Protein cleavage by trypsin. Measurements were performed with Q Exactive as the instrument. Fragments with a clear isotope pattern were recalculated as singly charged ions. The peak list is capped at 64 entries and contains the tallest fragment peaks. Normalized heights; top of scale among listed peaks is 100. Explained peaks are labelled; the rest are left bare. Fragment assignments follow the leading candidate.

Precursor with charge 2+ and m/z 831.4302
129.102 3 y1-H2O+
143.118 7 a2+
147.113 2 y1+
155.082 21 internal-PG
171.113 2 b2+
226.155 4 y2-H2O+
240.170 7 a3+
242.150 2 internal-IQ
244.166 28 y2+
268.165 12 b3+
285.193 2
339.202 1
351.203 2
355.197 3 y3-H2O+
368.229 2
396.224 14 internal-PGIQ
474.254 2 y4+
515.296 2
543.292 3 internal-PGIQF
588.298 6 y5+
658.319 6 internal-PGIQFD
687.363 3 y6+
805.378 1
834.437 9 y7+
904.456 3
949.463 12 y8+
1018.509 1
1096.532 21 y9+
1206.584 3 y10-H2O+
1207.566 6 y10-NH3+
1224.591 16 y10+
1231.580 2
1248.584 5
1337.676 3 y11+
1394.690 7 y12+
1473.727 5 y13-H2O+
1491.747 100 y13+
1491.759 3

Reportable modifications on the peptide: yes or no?
No reportable modification.

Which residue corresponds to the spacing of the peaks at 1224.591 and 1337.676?
The interval measures 113.085 and matches leucine or isoleucine (L/I), residue mass 113.084.

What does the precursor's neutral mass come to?
Using (m/z − 1.00728) × 2, the mass is 1660.846 Da.

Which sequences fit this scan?
* AVPGIQFDFVNTEPK, probability 99%

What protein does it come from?
Hyaluronan/mRNA-binding protein domain-containing protein (NEMVEDRAFT_v1g240667, A7RTY8), residues 330 to 344.

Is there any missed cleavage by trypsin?
No site was missed.